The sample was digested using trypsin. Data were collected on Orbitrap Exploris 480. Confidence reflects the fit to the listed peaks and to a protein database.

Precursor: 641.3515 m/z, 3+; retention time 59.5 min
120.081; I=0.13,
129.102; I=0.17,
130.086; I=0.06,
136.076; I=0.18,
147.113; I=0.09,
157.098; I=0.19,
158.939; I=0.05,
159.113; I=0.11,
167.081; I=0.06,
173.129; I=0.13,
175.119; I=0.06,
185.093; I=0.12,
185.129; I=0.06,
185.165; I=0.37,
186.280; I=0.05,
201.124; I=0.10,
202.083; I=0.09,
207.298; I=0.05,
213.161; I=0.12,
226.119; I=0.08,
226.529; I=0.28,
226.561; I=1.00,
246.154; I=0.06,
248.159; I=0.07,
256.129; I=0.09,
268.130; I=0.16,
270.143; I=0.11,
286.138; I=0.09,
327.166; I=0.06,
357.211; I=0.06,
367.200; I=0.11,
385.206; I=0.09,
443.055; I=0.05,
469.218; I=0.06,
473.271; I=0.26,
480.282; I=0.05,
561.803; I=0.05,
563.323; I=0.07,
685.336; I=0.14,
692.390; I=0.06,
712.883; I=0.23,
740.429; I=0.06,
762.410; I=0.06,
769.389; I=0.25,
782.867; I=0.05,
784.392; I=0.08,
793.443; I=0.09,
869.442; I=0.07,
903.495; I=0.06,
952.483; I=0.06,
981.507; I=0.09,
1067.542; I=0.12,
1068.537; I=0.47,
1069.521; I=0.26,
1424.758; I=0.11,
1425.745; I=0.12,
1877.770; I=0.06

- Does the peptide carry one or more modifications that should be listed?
  Modifications to report: none.

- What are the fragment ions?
  473.271 is y4+, 712.883 is y13++, 157.098 is a2+, 136.076 is imm(Y), 129.102 is y1-H2O+, 268.130 is b3-H2O+, 185.093 is b2+, 1424.758 is y13+, 367.200 is b4-H2O+, 286.138 is b3+, 147.113 is y1+, 385.206 is b4+, 248.159 is y2+, 130.086 is y1-NH3+, 740.429 is y7+, 903.495 is y8+, 327.166 is int(PQT), 357.211 is a4+, 167.081 is b2-H2O+, 480.282 is b5-H2O+

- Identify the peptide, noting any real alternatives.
  PSTVLPSLSHYVPAPQTK
Posterior probability: 99%

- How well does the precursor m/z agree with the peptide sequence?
  Theory gives m/z 641.3509; the error is then +0.9 ppm.

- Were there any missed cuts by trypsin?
  No missed sites.

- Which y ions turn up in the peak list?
  y1, y2, y4, y7, y8 and y13.

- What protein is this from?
  Fe2OG dioxygenase domain-containing protein (FOMPIDRAFT_1119271, S8FUY4, Fomitopsis schrenkii), residues 2 to 19.